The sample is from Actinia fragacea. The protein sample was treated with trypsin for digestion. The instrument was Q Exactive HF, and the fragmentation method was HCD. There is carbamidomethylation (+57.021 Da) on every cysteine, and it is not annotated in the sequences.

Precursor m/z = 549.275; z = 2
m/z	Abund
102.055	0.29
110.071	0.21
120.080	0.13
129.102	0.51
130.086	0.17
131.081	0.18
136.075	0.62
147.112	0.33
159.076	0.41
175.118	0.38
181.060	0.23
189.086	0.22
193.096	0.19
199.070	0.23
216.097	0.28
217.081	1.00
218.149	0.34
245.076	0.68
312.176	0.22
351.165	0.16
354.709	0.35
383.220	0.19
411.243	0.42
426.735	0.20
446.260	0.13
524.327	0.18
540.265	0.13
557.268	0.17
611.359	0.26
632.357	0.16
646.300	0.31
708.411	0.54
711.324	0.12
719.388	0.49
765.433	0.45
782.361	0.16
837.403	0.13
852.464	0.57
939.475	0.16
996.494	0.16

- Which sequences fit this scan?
  TGGYSSVVEAK (confidence 99%)

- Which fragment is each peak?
  147.112  y(1) +K
218.149  y(2) +A
446.260  y(4) +VE
632.357  y(6) +SV
719.388  y(7) +S
939.475  y(9) +GY
996.494  y(10) +G
159.076  b(2) +TG
216.097  b(3) +G
129.102  y(1)-18
130.086  y(1)-17
131.081  a(2)
540.265  precursor-18^2
102.055  immonium E
136.075  immonium Y

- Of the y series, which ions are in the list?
  y1, y2, y4, y6, y7, y9 and y10.

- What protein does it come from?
  Protein NipSnap homolog 1-like (LOC116293613, A0A6P8HWA2, Actinia tenebrosa), residues 130 to 140.